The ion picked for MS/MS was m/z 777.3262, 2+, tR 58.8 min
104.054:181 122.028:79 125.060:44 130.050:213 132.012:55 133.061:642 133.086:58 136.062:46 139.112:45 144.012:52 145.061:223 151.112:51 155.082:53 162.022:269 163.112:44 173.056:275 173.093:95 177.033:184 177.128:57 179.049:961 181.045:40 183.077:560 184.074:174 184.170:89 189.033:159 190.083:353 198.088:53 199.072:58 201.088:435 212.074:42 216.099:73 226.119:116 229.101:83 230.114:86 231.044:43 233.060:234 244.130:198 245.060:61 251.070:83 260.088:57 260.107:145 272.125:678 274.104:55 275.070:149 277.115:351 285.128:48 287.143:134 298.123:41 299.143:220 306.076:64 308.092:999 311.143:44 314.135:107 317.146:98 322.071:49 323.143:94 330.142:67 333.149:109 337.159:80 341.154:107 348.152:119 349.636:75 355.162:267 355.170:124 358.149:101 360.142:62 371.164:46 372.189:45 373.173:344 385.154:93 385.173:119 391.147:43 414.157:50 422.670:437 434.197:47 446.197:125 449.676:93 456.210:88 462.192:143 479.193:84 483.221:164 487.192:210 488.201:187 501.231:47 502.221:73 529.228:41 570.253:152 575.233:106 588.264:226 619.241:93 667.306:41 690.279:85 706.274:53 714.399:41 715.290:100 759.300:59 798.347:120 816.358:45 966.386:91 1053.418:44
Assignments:
272.13,b3
133.06,y1
183.08,b2-H2O
201.09,b2
190.08,y2
277.12,y3
373.17,b4
173.06,y2-NH3
355.16,b4-H2O
588.26,b6
130.05,b1
244.13,a3
488.20,int. PMMQ
104.05,immonium M
483.22,b5-H2O
570.25,b6-H2O
798.35,b8-H2O
348.15,y4
317.15,int. TQS
173.09,a2
619.24,int. PMMQM
966.39,y9
690.28,int. PMMQMA
479.19,y5
216.10,int. ASG
330.14,y4-H2O
360.14,int. PMM
260.09,y3-NH3
198.09,int. ASG-H2O
501.23,b5
816.36,b8
372.19,int. AATQ
1053.42,y10
391.15,int. MMQ
667.31,b7-H2O
Proposed peptides:
- [Acetyl]-SAATQSPMMQMASGN (prob. 99%)
Modifications: acetylation on the N-terminus
Chemical formula: C60H100N18O24S3
Monoisotopic mass: 1552.6320 Da
Precursor mass error: +3.8 ppm
Explained intensity: 45%
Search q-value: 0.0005
Precursor neutral mass: 1552.638 Da

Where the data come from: The biological source of the sample is Mus musculus. Sample conditions: material: liver; strain: C57BL/KS; genotype: Lepr db/+; health: lean control; time: age 15 weeks. Digestion enzyme: none used. Spectra were acquired by HCD fragmentation.